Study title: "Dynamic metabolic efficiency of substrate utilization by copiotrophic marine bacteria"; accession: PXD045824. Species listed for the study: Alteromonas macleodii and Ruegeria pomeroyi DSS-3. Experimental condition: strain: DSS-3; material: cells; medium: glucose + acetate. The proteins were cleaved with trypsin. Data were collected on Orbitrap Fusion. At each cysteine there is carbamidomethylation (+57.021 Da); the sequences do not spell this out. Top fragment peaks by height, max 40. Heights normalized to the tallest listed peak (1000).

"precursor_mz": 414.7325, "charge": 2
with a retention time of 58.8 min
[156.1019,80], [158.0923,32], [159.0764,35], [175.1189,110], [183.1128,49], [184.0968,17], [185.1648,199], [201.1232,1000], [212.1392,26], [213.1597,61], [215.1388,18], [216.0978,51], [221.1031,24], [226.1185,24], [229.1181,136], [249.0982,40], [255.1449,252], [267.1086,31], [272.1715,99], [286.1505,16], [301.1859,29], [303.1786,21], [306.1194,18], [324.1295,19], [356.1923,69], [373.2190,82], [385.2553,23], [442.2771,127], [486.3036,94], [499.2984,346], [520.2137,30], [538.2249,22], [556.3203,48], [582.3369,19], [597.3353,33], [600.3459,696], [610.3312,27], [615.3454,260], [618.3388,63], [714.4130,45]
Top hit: DITGGLPR
How sure: confident
Cleavages seen: 6 of 7
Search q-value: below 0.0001
Order not fixed by the main ion series: D1-I2
Peak annotations:
[156.1019,80] = ?, [158.0923,32] = y1-NH3, [159.0764,35] = int(TG), [175.1189,110] = y1, [183.1128,49] = ?, [184.0968,17] = ?, [185.1648,199] = ?, [201.1232,1000] = a2, [212.1392,26] = ?, [213.1597,61] = ?, [215.1388,18] = int(IT), [216.0978,51] = int(TGG), [221.1031,24] = ?, [226.1185,24] = ?, [229.1181,136] = b2, [249.0982,40] = ?, [255.1449,252] = y2-NH3, [267.1086,31] = ?, [272.1715,99] = y2, [286.1505,16] = ?, [301.1859,29] = ?, [303.1786,21] = ?, [306.1194,18] = ?, [324.1295,19] = ?, [356.1923,69] = ?, [373.2190,82] = ?, [385.2553,23] = y3, [442.2771,127] = y4, [486.3036,94] = ?, [499.2984,346] = y5, [520.2137,30] = ?, [538.2249,22] = ?, [556.3203,48] = ?, [582.3369,19] = y6-H2O, [597.3353,33] = ?, [600.3459,696] = y6, [610.3312,27] = ?, [615.3454,260] = ?, [618.3388,63] = ?, [714.4130,45] = ?